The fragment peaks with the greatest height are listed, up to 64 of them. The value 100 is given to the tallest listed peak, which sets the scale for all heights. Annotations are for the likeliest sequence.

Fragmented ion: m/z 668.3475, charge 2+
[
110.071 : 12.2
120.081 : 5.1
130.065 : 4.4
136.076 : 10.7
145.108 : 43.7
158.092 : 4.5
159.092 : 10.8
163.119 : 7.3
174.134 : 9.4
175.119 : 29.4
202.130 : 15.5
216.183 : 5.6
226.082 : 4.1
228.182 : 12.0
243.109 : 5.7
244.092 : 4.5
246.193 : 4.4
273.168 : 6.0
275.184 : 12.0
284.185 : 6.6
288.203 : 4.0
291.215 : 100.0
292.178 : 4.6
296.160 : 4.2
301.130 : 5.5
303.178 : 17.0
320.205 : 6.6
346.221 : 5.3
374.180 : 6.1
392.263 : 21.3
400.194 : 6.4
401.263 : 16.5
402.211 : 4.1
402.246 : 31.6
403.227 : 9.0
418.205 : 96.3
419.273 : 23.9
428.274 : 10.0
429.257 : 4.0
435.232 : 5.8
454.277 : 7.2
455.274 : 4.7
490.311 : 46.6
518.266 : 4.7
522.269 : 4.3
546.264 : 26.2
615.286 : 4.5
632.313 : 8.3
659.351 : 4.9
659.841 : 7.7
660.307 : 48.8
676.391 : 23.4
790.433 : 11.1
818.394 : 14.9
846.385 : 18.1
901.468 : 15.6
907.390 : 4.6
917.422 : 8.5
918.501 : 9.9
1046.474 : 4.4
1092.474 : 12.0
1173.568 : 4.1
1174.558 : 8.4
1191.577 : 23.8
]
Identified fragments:
* 291.22 = y1 +K[iTRAQ4plex]
* 419.27 = y2 +Q
* 490.31 = y3 +A
* 676.39 = y4 +W
* 790.43 = y5 +N
* 202.13 = b1 +[iTRAQ4plex]-G
* 303.18 = b2 +T
* 418.21 = b3 +D
* 546.26 = b4 +Q
* 660.31 = b5 +N
* 846.39 = b6 +W
* 917.42 = b7 +A
* 401.26 = y2-H2O
* 402.25 = y2-NH3
* 901.47 = y6-NH3
* 400.19 = b3-H2O
* 174.13 = a1
* 275.18 = a2
* 518.27 = a4
* 632.31 = a5
* 818.39 = a6
* 659.84 = p-NH3++
* 243.11 = QN internal
* 244.09 = DQ internal
* 301.13 = NW internal
* 159.09 = imm W
* 145.11 = cleaved tag
Plausible peptides:
1) [iTRAQ4plex]-GTDQNWAQK[iTRAQ4plex] (prob. 99%)
Chemical formula: C52[13C]6H90N16[15N]2O18
Calculated monoisotopic mass: 1334.6822 Da
Mass error: -1.3 ppm
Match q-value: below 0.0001
Protein: Unconventional myosin-Vb (Myo5b, P21271)
Location: 519-527
Order not fixed by the main ion series: none

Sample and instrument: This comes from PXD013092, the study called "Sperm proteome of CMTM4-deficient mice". Sample organism: Mus musculus. Sample details: material: sperm; itraq mix: Cmtm4 knockout and wild type. Proteolytic enzyme: trypsin. The peptides were measured on Q Exactive.